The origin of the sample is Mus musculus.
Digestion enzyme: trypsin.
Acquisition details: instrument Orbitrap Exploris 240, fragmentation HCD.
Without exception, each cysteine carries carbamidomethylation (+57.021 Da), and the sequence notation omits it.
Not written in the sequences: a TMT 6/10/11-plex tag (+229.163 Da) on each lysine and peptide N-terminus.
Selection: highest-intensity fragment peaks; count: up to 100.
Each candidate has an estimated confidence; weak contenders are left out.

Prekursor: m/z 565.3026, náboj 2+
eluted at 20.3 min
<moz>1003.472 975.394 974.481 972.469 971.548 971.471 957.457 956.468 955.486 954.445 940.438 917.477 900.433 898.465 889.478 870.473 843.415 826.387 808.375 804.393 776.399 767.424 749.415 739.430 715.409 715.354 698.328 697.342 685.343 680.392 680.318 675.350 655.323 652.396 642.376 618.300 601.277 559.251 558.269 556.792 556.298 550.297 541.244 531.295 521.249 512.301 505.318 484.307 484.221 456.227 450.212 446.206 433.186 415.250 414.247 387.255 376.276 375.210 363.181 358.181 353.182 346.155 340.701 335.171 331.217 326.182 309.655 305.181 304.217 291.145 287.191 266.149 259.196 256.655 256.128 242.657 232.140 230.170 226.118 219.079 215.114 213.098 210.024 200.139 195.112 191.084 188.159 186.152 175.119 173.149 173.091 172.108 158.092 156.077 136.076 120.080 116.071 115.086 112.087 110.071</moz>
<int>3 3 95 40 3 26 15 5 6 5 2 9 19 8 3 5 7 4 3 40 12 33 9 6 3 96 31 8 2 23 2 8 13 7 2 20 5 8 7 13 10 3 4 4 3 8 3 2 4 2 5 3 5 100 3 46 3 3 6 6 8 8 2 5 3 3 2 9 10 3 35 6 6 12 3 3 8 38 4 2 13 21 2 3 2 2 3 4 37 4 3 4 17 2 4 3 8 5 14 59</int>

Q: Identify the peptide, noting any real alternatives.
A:
* GQPPASMGR: high

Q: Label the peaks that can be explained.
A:
y1+	175.119
y2+	232.140
y3+	363.181
y4+	450.212
y5+	521.249
y6+	618.300
y6++	309.655
y7+	715.354
y7++	358.181
y8+	843.415
b1+	287.191
b2+	415.250
b3+	512.301
b5+	680.392
b6+	767.424
b7+	898.465
b8+	955.486
y1-NH3+	158.092
y2-NH3+	215.114
y3-NH3+	346.155
y4-NH3+	433.186
y6-NH3+	601.277
y7-H2O+	697.342
y7-NH3+	698.328
y8-NH3+	826.387
b6-H2O+	749.415
a1+	259.196
a2+	387.255
a3+	484.307
a5+	652.396
a6+	739.430
a7+	870.473
p-H2O++	556.298
p-NH3++	556.792
SM-CO internal	191.084
PP internal	195.112
SM internal	219.079
QP internal	226.118
PAS internal	256.128
PPA internal	266.149
PPAS internal	353.182
PPASM internal	484.221
PPASMG internal	541.244
imm(R-NH3)	112.087
intact tag	230.170

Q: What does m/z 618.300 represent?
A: The peak at m/z 618.300 belongs to y6+, i.e. the last 6 residues (PASMGR), charge 1+.